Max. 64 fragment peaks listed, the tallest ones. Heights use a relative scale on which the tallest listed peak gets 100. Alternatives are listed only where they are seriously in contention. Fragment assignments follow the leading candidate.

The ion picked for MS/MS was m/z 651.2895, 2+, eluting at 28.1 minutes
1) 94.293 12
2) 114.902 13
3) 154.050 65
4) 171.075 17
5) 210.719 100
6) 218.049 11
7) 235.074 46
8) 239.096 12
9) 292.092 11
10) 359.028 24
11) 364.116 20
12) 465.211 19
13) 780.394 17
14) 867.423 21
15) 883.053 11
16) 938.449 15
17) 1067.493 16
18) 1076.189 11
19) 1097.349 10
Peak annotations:
y4 465.211
y7 +TTL 780.394
y8 +S 867.423
y9 +A 938.449
y10 +E 1067.493
b2 +SM(ox) 235.074
b3 +E 364.116
b2-CH4SO 171.075
Best match: SM(ox)EASTTLC(cam)GTK
Confidence: highly likely, 90%
Next best: -
Modifications: oxidation on M2 and carbamidomethylation on C9 | Elemental formula: C50H88N14O22S2 | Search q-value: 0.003 | Precursor neutral mass: 1300.564 Da | Residues the ladder does not order: S1-M2, T6-L8, C9-K12

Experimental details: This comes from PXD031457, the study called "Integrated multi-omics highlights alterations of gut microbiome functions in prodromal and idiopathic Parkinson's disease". Recorded for this sample: organism: human gut metagenome; material: feces. Cleaved with trypsin. Instrument | Q Exactive HF.